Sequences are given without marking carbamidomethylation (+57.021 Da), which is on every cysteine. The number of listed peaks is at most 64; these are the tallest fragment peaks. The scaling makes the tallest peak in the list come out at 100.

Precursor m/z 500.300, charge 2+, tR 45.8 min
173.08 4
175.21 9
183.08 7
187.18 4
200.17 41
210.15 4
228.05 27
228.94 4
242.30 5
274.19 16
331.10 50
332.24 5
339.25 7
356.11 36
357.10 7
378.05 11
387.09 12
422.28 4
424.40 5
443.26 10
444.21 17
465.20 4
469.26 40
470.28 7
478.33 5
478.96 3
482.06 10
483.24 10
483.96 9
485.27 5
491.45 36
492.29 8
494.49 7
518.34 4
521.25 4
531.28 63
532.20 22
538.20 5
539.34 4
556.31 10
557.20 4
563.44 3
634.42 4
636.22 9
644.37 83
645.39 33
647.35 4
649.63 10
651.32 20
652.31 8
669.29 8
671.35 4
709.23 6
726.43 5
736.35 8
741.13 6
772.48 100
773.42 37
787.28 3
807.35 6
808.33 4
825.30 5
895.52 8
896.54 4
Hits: {"NLQLSIGVR": "high, 99%"}
PTMs: none
Chemical formula: C43H78N14O13
Bond coverage: 8 of 8
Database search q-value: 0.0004
Annotation:
y1: 175.21
a2: 200.17
b2-18: 210.15
b2: 228.05
y2: 274.19
y3: 331.10
b3-17: 339.25
b3: 356.11
b3 iso1: 357.10
y8^2: 443.26
y4: 444.21
b4: 469.26
b4 iso1: 470.28
precursor-18^2: 491.45
y5: 531.28
y5 iso1: 532.20
b5-18: 538.20
b5: 556.31
b5 iso1: 557.20
y6: 644.37
y6 iso1: 645.39
b6-18: 651.32
b6: 669.29
b7: 726.43
y7: 772.48
y7 iso1: 773.42
b8-18: 807.35

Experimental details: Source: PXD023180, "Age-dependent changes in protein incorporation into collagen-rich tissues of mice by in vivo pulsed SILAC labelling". The sample comes from Mus musculus. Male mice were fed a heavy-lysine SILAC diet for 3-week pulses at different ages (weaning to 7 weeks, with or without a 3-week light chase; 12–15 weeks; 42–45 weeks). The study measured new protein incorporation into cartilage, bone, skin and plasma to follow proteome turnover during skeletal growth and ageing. The sample: treatment: pulsed SILAC heavy lysine diet. Digest: trypsin. Fragmentation was carried out by CID. MS2 resolution: low (0.5 m/z tolerance).